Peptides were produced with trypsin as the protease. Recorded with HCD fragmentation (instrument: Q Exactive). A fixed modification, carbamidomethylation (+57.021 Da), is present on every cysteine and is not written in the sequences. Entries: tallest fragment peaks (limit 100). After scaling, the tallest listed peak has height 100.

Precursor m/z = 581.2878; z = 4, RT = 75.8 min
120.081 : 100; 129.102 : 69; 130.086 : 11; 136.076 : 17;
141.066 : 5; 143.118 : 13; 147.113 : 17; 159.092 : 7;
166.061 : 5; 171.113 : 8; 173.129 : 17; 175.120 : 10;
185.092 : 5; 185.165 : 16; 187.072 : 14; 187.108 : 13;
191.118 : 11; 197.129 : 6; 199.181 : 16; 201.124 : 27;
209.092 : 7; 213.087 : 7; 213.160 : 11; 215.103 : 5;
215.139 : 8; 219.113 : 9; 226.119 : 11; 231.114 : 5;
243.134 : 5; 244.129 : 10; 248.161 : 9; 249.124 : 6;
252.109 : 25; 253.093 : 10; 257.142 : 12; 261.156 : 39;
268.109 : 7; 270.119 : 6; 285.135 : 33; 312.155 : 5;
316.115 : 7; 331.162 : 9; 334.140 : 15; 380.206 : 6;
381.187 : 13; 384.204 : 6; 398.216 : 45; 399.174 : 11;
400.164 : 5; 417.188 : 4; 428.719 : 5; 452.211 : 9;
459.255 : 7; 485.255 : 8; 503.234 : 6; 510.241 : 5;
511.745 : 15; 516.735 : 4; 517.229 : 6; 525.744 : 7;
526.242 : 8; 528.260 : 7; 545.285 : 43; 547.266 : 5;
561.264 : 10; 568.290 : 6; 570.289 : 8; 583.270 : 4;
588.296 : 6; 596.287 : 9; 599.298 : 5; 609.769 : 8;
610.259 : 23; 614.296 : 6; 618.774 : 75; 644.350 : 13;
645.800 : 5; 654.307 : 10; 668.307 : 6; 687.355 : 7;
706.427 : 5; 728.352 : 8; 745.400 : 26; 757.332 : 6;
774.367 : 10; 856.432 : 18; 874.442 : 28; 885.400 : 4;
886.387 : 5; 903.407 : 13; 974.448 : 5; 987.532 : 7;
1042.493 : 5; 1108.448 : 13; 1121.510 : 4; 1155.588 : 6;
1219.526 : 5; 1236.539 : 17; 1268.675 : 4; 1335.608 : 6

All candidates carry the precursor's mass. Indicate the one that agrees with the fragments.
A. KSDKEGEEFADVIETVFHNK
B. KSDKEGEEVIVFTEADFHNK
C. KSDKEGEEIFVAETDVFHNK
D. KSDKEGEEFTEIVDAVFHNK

Candidate A: KSDKEGEEFADVIETVFHNK. Matched b and y ions per candidate: 21 for A, 10 for B, 11 for C and 12 for D.

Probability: 0.99
Peak assignments:
imm(F) 120.081
y1-H2O 129.102
y1-NH3 130.086
y1 147.113
internal-TV-CO 173.129
internal-VI-CO 185.165
internal-EG 187.072
internal-DV-CO 187.108
internal-FA-CO 191.118
internal-TV 201.124
internal-VI 213.160
internal-DV 215.103
internal-IE-CO 215.139
internal-FA 219.113
internal-IE 243.134
y2-NH3 244.129
internal-HN 252.109
internal-FH-CO 257.142
y2 261.156
internal-FH 285.135
internal-EGE 316.115
b3 331.162
internal-FAD 334.140
y3-H2O 380.206
y3-NH3 381.187
internal-VFH 384.204
y3 398.216
y7-H2O++ 428.719
b8++ 452.211
b4 459.255
internal-TVFH 485.255
b9-H2O++ 516.735
b9-NH3++ 517.229
b9++ 525.744
b9++ iso1 526.242
y4-NH3 528.260
y4 545.285
b10++ 561.264
b5-H2O 570.289
b5 588.296
b11-H2O++ 609.769
b11-NH3++ 610.259
b11++ 618.774
y5 644.350
b12++ 668.307
y6 745.400
b7-NH3 757.332
b7 774.367
y7-H2O 856.432
y7 874.442
b8-H2O 885.400
b8-NH3 886.387
b8 903.407
y8 987.532
b10 1121.510
b11-NH3 1219.526
b11 1236.539
b12 1335.608